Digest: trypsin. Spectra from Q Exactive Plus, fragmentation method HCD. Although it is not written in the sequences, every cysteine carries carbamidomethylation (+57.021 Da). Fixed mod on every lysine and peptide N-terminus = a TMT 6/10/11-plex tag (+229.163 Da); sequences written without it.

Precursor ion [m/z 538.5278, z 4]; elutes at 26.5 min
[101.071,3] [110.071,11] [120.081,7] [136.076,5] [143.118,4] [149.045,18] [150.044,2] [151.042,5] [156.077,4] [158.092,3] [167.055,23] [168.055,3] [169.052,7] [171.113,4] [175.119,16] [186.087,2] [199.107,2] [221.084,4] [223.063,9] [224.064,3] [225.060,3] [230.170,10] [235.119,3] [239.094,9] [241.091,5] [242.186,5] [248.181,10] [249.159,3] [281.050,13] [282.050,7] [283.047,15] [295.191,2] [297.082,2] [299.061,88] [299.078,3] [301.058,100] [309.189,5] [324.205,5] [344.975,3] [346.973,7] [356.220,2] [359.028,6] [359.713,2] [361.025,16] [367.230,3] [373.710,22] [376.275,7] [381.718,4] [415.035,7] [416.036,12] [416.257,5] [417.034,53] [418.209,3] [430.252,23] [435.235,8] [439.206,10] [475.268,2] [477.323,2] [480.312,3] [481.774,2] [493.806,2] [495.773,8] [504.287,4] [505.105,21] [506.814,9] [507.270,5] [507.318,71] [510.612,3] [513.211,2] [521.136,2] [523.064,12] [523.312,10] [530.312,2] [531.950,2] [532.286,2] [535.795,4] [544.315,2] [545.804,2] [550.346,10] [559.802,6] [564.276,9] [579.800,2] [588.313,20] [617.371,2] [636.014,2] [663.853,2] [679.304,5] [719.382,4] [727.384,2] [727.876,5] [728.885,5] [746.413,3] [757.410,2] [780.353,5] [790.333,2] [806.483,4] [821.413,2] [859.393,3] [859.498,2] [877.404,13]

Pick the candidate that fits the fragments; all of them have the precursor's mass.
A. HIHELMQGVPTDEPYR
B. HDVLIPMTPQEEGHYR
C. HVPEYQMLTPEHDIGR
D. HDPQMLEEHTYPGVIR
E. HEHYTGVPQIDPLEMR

Select A (HIHELMQGVPTDEPYR). Tally of matched b and y ions: 18 for A, 3 for B, 2 for C, 2 for D and 2 for E.

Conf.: near certain
Marked peaks:
ion	m/z
b5 2+	430.252
b4 2+	373.710
b8 2+	588.313
y1	175.119
y7	877.404
immonium H	110.071
intact tag	230.170
y7 2+	439.206
y4	564.276
b6 2+	495.773
y3	435.235
b7 2+	559.802
y6	780.353
immonium Y	136.076
y5	679.304
b3 2+	309.189
immonium Q	101.071
y7-H2O	859.393
y1-NH3	158.092
y3-NH3	418.209
b4	746.413
b1	367.230
b2	480.312
b3	617.371
b5	859.498
b8-NH3 2+	579.800